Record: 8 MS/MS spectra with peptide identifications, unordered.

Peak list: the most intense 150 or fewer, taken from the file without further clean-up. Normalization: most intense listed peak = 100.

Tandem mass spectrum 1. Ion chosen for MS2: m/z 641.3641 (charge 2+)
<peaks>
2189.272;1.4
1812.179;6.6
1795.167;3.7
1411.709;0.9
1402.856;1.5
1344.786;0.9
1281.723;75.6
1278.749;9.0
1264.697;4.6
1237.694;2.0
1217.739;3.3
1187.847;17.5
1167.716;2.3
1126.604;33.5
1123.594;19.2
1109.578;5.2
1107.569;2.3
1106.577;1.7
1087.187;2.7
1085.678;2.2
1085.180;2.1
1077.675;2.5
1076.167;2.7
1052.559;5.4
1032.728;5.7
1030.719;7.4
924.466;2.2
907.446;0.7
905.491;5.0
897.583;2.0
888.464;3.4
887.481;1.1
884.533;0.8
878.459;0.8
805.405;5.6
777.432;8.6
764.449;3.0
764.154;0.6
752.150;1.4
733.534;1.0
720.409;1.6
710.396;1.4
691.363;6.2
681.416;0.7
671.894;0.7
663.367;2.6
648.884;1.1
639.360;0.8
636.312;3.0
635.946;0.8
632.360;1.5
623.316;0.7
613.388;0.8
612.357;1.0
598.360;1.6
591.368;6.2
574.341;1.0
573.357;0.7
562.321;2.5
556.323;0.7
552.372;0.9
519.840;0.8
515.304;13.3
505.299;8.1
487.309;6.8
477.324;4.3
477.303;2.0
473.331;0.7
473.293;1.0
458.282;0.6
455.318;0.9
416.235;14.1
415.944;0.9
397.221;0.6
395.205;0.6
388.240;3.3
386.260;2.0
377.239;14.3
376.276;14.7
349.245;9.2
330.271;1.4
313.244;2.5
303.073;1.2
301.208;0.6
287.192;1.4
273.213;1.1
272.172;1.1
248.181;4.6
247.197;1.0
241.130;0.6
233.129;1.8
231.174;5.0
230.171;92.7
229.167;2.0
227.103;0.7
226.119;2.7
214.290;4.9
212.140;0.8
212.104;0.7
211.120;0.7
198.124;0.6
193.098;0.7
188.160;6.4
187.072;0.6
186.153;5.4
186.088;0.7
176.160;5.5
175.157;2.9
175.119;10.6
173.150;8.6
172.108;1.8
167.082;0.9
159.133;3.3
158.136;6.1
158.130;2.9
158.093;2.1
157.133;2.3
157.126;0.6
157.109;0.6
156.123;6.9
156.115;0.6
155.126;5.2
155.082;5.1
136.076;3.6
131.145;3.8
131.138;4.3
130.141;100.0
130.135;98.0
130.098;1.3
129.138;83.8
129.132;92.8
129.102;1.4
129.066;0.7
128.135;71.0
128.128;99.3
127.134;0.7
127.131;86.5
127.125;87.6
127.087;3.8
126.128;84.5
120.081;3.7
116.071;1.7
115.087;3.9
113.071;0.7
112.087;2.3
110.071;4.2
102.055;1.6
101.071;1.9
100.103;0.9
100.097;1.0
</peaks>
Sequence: (+229.16)-FQGENTK(+229.16)
Match probability: 99%
Theoretical neutral mass: 1280.7130 Da | Mass error: +0.5 ppm | Explained intensity: 75%
Assigned peaks: 101.071 immonium Q, 102.055 immonium E, 120.081 immonium F, 126.128 reporter, 127.125 reporter, 127.131 reporter, 127.134 reporter, 128.128 reporter, 128.135 reporter, 129.132 reporter, 129.138 reporter, 130.135 reporter, 130.141 reporter, 131.138 reporter, 131.145 reporter, 230.171 tag ion, 231.174 tag ion isotope, 349.245 a1, 376.276 y1, 377.239 b1, 477.303 a2, 477.324 y2, 505.299 b2, 562.321 b3, 573.357 y3-H2O, 574.341 y3-NH3, 591.368 y3, 632.360 parent-H2O 2+, 663.367 a4, 691.363 b4, 720.409 y4, 777.432 y5, 805.405 b5, 887.481 y6-H2O, 888.464 y6-NH3, 905.491 y6, 1281.723 parent

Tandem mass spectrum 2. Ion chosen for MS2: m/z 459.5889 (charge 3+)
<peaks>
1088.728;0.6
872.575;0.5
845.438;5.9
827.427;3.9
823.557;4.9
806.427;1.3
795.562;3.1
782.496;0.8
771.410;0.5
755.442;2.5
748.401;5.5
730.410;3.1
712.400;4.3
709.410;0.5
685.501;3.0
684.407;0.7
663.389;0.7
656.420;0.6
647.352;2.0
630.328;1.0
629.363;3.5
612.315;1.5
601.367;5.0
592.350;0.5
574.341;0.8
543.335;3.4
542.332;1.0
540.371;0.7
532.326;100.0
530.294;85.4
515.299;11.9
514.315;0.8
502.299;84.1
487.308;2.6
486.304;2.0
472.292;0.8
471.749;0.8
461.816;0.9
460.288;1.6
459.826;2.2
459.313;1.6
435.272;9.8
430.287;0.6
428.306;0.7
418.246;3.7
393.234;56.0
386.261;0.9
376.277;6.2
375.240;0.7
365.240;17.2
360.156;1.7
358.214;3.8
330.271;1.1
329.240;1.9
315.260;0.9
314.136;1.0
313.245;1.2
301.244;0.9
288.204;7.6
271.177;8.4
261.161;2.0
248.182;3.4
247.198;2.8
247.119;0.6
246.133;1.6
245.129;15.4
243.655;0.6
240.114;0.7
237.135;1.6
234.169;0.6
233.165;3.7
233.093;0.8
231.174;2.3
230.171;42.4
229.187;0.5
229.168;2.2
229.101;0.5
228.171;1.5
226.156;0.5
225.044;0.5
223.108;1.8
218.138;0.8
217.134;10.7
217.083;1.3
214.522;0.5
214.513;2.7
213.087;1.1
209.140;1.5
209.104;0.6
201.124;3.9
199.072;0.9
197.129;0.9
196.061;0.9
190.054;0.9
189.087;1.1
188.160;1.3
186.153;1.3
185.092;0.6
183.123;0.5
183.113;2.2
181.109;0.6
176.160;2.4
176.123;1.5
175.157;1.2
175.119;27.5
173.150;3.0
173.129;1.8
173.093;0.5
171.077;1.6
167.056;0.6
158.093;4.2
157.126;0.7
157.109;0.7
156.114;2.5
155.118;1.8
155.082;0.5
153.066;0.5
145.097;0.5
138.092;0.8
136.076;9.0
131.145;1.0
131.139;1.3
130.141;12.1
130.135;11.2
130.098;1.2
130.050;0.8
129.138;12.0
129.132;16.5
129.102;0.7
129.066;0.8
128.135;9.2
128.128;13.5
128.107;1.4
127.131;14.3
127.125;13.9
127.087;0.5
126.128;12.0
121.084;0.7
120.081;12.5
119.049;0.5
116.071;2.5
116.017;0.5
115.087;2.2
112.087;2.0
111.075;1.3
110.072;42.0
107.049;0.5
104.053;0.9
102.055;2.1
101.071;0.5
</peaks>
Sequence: (+229.16)-YHVTDPFIR
Match probability: 99%
Theoretical neutral mass: 1375.7451 Da | Mass error: -0.2 ppm | Explained intensity: 87%
Assigned peaks: 110.072 immonium H, 111.075 immonium H isotope, 112.087 immonium R-NH3, 120.081 immonium F, 121.084 immonium F isotope, 126.128 reporter, 127.125 reporter, 127.131 reporter, 128.128 reporter, 128.135 reporter, 129.132 reporter, 129.138 reporter, 130.135 reporter, 130.141 reporter, 131.139 reporter, 131.145 reporter, 136.076 immonium Y, 157.109 y1-H2O, 158.093 y1-NH3, 173.129 int. VT-CO, 175.119 y1, 176.123 y1 isotope, 183.113 int. VT-H2O, 185.092 int. DP-CO, 189.087 int. TD-CO, 199.072 int. TD-H2O, 201.124 int. VT, 209.140 int. HV-CO, 213.087 int. DP, 217.083 int. TD, 217.134 int. PF-CO, 218.138 int. PF-CO isotope, 230.171 tag ion, 231.174 tag ion isotope, 233.165 int. FI-CO, 234.169 int. FI-CO isotope, 237.135 int. HV, 245.129 int. PF, 246.133 int. PF isotope, 261.161 int. FI, 271.177 y2-NH3, 288.204 y2, 314.136 int. TDP, 358.214 int. PFI, 360.156 int. DPF, 365.240 a1, 393.234 b1, 418.246 y3-NH3, 435.272 y3, 471.749 b6 2+, 502.299 a2, 514.315 y4-H2O, 515.299 y4-NH3, 530.294 b2, 532.326 y4, 601.367 a3, 629.363 b3, 630.328 y5-NH3, 647.352 y5, 712.400 b4-H2O, 730.410 b4, 748.401 y6, 827.427 b5-H2O, 845.438 b5

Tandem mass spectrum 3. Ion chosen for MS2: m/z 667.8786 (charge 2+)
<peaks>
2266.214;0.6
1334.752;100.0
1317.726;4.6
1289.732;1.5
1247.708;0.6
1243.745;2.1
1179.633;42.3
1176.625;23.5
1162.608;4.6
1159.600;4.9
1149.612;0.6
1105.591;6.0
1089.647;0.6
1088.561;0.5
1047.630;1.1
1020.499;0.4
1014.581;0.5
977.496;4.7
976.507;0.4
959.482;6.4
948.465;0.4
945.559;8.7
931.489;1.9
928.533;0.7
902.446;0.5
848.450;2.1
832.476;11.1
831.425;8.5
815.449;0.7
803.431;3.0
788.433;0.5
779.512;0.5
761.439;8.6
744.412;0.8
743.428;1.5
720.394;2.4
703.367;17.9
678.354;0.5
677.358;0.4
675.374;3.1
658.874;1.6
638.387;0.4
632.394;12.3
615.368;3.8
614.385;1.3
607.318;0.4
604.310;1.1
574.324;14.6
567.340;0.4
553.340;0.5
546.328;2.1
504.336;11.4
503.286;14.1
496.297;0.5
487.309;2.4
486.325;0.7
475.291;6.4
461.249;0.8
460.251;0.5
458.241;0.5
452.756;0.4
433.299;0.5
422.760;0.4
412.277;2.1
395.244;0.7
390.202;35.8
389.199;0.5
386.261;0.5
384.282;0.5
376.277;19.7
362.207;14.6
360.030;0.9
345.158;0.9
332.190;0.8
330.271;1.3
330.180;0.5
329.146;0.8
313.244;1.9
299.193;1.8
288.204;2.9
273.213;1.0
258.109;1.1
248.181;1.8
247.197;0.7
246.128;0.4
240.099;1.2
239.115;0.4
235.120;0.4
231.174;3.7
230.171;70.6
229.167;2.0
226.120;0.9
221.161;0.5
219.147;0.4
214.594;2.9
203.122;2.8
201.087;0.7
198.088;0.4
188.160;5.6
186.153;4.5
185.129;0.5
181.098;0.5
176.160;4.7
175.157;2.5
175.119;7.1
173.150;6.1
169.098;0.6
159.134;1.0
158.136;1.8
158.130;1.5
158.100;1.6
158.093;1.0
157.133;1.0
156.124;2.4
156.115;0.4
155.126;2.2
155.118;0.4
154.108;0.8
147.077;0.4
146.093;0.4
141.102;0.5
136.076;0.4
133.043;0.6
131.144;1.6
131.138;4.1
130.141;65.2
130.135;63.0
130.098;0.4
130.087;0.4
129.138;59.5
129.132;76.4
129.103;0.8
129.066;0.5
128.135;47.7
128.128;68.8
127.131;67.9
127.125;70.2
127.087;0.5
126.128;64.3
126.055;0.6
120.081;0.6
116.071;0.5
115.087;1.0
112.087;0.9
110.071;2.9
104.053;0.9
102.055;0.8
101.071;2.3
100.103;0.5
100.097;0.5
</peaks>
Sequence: (+229.16)-C(+57.02)LAEQQK(+229.16)
Match probability: 99%
Theoretical neutral mass: 1333.7430 Da | Mass error: -0.2 ppm | Explained intensity: 83%
Assigned peaks: 101.071 immonium Q, 102.055 immonium E, 126.128 reporter, 127.125 reporter, 127.131 reporter, 128.128 reporter, 128.135 reporter, 129.132 reporter, 129.138 reporter, 130.135 reporter, 130.141 reporter, 131.138 reporter, 131.144 reporter, 133.043 immonium C(cam), 230.171 tag ion, 231.174 tag ion isotope, 329.146 int. AEQ, 362.207 a1, 376.277 y1, 390.202 b1, 475.291 a2, 486.325 y2-H2O, 487.309 y2-NH3, 503.286 b2, 504.336 y2, 546.328 a3, 574.324 b3, 614.385 y3-H2O, 615.368 y3-NH3, 632.394 y3, 658.874 parent-H2O 2+, 675.374 a4, 703.367 b4, 743.428 y4-H2O, 744.412 y4-NH3, 761.439 y4, 803.431 a5, 815.449 y5-NH3, 831.425 b5, 832.476 y5, 928.533 y6-NH3, 931.489 a6, 945.559 y6, 959.482 b6, 1334.752 parent

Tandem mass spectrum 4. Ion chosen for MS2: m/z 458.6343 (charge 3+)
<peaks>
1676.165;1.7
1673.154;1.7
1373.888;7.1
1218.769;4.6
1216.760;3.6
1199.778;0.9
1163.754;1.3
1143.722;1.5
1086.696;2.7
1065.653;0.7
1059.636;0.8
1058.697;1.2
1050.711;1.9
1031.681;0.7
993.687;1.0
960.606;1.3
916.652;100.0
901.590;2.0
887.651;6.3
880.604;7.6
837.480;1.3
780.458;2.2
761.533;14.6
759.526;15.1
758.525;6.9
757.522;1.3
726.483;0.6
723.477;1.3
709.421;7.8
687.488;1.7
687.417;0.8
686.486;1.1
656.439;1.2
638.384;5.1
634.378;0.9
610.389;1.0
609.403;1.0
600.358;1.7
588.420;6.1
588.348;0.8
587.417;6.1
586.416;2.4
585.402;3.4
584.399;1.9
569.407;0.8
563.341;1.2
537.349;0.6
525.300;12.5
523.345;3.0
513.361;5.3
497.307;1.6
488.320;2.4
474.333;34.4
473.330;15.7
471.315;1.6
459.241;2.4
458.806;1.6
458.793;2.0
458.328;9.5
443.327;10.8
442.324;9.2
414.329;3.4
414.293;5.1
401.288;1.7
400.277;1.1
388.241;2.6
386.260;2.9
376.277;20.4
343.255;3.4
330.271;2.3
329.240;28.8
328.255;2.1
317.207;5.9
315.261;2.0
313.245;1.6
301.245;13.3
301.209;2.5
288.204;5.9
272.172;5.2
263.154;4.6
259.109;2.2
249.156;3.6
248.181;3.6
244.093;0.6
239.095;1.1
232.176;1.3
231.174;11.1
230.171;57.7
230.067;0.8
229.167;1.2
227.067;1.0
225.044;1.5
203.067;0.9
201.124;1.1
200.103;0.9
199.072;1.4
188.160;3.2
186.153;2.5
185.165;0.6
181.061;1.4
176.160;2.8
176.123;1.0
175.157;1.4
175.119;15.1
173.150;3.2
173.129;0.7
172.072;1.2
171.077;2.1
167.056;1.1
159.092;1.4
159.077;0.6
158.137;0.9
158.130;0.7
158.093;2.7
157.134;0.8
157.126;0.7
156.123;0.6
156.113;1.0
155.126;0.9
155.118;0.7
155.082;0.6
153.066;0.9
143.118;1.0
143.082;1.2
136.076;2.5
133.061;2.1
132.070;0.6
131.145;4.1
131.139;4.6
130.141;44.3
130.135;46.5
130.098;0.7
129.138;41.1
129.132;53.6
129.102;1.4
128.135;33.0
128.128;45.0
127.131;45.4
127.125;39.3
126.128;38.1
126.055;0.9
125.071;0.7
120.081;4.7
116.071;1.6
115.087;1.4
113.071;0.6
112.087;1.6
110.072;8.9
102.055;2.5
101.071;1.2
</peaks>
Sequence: (+229.16)-ALVSEK(+229.16)LR
Match probability: 90%
Theoretical neutral mass: 1372.8808 Da | Mass error: +0.2 ppm | Explained intensity: 50%
Assigned peaks: 102.055 immonium E, 112.087 immonium R-NH3, 126.128 reporter, 127.125 reporter, 127.131 reporter, 128.128 reporter, 128.135 reporter, 129.132 reporter, 129.138 reporter, 130.135 reporter, 130.141 reporter, 131.139 reporter, 131.145 reporter, 158.093 y1-NH3, 175.119 y1, 176.123 y1 isotope, 230.171 tag ion, 231.174 tag ion isotope, 232.176 tag ion 2nd isotope, 288.204 y2, 301.209 b1, 414.293 b2, 513.361 b3, 537.349 y7 2+, 960.606 y6, 1058.697 a6, 1086.696 b6, 1199.778 b7, 1373.888 parent

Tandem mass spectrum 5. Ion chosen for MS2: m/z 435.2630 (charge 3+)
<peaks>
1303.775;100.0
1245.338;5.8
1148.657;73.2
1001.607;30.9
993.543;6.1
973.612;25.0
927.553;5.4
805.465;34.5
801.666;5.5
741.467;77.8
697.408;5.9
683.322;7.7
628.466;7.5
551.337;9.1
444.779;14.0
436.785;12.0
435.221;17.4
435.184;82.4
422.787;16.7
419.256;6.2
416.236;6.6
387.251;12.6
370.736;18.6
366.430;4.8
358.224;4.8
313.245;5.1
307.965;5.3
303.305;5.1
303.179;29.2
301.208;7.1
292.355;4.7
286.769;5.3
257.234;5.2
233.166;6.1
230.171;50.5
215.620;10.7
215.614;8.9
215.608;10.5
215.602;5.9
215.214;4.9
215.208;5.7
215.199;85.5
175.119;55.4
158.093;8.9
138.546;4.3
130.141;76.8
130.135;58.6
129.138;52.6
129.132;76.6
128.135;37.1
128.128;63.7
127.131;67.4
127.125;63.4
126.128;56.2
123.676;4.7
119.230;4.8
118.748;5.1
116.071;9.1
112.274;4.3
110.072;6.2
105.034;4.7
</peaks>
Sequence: (+229.16)-ADK(+229.16)VEQR
Match probability: 95%
Theoretical neutral mass: 1302.7661 Da | Mass error: +0.8 ppm | Explained intensity: 59%
Assigned peaks: 126.128 reporter, 127.125 reporter, 127.131 reporter, 128.128 reporter, 128.135 reporter, 129.132 reporter, 129.138 reporter, 130.135 reporter, 130.141 reporter, 158.093 y1-NH3, 175.119 y1, 230.171 tag ion, 301.208 b1, 303.179 y2, 387.251 b3 2+, 416.236 b2, 444.779 y5 2+, 973.612 a5, 1001.607 b5, 1303.775 parent

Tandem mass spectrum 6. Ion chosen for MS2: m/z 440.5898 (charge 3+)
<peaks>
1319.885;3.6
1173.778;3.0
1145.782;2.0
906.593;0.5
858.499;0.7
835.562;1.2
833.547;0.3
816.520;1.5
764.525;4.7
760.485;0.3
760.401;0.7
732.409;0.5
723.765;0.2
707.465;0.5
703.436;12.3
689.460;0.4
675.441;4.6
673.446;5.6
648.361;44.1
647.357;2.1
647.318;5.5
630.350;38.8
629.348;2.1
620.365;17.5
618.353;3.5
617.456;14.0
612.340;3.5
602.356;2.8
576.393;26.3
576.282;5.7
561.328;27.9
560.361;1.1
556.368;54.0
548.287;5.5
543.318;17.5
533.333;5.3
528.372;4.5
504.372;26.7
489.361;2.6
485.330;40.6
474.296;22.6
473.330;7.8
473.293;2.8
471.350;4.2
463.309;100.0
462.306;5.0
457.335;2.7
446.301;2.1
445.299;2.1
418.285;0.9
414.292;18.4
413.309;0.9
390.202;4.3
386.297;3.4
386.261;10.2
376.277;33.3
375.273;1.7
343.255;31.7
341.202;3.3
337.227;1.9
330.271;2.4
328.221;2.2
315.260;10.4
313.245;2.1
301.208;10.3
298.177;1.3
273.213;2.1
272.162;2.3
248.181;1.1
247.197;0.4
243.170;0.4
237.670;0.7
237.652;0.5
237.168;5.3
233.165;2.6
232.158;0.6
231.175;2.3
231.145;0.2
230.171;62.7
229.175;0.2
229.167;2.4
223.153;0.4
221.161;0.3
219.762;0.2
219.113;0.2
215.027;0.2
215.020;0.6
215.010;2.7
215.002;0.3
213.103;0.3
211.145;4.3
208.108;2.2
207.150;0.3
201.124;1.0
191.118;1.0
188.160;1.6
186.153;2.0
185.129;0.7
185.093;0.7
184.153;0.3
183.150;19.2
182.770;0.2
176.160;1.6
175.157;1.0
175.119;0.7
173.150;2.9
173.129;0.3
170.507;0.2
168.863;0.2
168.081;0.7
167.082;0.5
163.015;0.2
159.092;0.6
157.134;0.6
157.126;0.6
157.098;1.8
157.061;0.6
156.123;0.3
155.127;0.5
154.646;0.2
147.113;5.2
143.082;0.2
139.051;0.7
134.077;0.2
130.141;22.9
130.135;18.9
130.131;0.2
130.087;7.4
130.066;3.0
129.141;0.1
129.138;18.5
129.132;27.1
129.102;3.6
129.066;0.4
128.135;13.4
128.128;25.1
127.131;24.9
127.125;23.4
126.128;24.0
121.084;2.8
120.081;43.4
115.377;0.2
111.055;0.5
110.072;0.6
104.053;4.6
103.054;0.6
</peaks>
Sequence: (+229.16)-C(+57.02)WALSPK(+229.16)
Match probability: 90%
Theoretical neutral mass: 1318.7473 Da | Mass error: +0.2 ppm | Explained intensity: 32%
Assigned peaks: 126.128 reporter, 127.125 reporter, 127.131 reporter, 128.128 reporter, 128.135 reporter, 129.132 reporter, 129.138 reporter, 129.141 reporter, 130.131 reporter, 130.135 reporter, 130.141 reporter, 159.092 immonium W, 230.171 tag ion, 231.175 tag ion isotope, 237.168 y2 2+, 237.670 y2 2+ isotope, 328.221 y4-H2O 2+, 337.227 y4 2+, 376.277 y1, 390.202 b1, 473.330 y2, 548.287 a2, 560.361 y3, 576.282 b2, 647.318 b3, 673.446 y4, 732.409 a4, 760.401 b4

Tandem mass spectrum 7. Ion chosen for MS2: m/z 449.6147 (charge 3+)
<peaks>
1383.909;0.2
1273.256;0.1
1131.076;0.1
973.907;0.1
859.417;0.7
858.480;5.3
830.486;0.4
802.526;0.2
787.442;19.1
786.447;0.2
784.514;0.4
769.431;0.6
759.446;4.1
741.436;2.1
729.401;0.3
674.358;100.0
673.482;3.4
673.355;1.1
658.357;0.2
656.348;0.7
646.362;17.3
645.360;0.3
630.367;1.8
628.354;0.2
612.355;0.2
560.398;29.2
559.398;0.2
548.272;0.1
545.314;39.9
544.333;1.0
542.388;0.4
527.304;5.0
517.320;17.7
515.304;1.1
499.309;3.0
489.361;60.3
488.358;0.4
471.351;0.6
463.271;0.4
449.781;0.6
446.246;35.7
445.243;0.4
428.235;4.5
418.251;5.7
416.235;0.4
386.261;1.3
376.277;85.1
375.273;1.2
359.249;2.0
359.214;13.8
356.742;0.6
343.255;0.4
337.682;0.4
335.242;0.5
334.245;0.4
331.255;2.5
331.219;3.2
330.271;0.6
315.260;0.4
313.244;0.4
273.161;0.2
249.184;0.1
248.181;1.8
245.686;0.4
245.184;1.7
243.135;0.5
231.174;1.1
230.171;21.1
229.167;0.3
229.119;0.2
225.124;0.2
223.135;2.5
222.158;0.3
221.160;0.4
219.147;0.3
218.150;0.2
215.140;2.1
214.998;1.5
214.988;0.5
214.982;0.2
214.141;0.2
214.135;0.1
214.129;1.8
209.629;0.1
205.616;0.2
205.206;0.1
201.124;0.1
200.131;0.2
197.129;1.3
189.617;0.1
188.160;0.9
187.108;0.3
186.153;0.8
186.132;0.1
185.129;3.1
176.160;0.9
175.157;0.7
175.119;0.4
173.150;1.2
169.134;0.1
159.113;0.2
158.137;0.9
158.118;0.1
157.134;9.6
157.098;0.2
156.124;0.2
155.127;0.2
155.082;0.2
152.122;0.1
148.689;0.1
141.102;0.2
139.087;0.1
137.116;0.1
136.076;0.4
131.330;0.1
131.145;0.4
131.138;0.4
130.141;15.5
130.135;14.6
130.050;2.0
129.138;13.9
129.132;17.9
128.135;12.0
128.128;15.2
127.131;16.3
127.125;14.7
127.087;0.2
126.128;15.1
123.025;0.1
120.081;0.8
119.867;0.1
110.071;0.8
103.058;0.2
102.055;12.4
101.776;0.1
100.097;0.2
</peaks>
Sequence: (+229.16)-ESVELALK(+229.16)
Match probability: 99%
Theoretical neutral mass: 1345.8223 Da | Mass error: +0.0 ppm | Explained intensity: 93%
Assigned peaks: 102.055 immonium E, 103.058 immonium E isotope, 126.128 reporter, 127.125 reporter, 127.131 reporter, 128.128 reporter, 128.135 reporter, 129.132 reporter, 129.138 reporter, 130.135 reporter, 130.141 reporter, 131.138 reporter, 131.145 reporter, 157.134 int. LA-CO, 158.137 int. LA-CO isotope, 159.113 int. SV-CO, 185.129 int. LA, 186.132 int. LA isotope, 187.108 int. SV, 201.124 int. VE-CO, 215.140 int. EL-CO, 225.124 int. EL-H2O, 229.119 int. VE, 230.171 tag ion, 231.174 tag ion isotope, 243.135 int. EL, 245.184 y2 2+, 245.686 y2 2+ isotope, 331.219 a1, 359.214 b1, 359.249 y1-NH3, 376.277 y1, 418.251 a2, 428.235 b2-H2O, 446.246 b2, 471.351 y2-H2O, 489.361 y2, 517.320 a3, 527.304 b3-H2O, 542.388 y3-H2O, 545.314 b3, 560.398 y3, 646.362 a4, 656.348 b4-H2O, 673.482 y4, 674.358 b4, 759.446 a5, 769.431 b5-H2O, 784.514 y5-H2O, 787.442 b5, 802.526 y5, 830.486 a6, 858.480 b6

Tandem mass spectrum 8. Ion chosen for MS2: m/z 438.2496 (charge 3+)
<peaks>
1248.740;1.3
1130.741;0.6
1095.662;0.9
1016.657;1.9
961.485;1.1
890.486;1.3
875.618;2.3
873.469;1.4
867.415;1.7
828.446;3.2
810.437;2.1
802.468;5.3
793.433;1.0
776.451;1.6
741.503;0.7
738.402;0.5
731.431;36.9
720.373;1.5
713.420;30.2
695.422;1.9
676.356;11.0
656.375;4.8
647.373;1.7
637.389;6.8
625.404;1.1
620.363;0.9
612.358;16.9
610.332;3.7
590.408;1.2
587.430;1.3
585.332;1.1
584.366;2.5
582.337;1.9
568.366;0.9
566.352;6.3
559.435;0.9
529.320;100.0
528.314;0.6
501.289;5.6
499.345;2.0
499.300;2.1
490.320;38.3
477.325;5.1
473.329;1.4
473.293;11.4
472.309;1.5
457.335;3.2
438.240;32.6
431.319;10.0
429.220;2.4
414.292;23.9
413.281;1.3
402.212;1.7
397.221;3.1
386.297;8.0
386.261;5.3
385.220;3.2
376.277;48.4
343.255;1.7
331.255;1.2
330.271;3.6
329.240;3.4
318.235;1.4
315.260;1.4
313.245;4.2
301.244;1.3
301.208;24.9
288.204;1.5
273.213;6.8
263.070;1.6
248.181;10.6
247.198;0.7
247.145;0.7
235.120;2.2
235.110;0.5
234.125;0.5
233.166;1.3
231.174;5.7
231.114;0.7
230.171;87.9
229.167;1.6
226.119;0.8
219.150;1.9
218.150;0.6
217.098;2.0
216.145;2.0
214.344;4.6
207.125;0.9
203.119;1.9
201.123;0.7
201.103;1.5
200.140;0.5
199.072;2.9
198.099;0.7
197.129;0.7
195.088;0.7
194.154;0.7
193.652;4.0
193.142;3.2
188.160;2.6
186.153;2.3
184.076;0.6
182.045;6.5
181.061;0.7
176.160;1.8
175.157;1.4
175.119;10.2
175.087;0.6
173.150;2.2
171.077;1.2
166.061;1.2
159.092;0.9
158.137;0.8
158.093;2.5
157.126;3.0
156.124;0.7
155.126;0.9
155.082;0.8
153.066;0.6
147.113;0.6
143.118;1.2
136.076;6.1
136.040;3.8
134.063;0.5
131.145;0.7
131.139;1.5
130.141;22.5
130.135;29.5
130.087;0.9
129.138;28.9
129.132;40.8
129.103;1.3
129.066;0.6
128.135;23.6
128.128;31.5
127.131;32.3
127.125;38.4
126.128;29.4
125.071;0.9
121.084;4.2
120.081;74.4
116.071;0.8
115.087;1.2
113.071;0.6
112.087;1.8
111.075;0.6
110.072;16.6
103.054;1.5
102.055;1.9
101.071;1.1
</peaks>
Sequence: (+229.16)-AIDM(+15.99)FNK(+229.16)
Match probability: 99%
Theoretical neutral mass: 1311.7263 Da | Mass error: +0.5 ppm | Explained intensity: 68%
Assigned peaks: 120.081 immonium F, 121.084 immonium F isotope, 126.128 reporter, 127.125 reporter, 127.131 reporter, 128.128 reporter, 128.135 reporter, 129.132 reporter, 129.138 reporter, 130.135 reporter, 130.141 reporter, 131.139 reporter, 131.145 reporter, 230.171 tag ion, 231.174 tag ion isotope, 263.070 int. DM(+15.99), 273.213 a1, 301.208 b1, 376.277 y1, 386.297 a2, 414.292 b2, 472.309 y2-H2O, 473.293 y2-NH3, 490.320 y2, 529.320 b3, 612.358 b4-CH4SO, 620.363 y3-NH3, 637.389 y3, 676.356 b4, 873.469 b6-CH4SO

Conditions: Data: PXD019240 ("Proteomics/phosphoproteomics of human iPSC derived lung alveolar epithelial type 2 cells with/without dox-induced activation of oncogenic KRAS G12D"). Source organism: Homo sapiens. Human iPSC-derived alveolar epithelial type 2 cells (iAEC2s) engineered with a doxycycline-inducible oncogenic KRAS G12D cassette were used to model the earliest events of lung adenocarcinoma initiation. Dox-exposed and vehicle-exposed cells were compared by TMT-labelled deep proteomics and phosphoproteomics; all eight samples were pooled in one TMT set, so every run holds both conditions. Cleaved with trypsin. What were the spectra measured on? Q Exactive HF-X. Peaks come from MaxQuant's processed lists, in which most multiply charged fragments are given as 1+.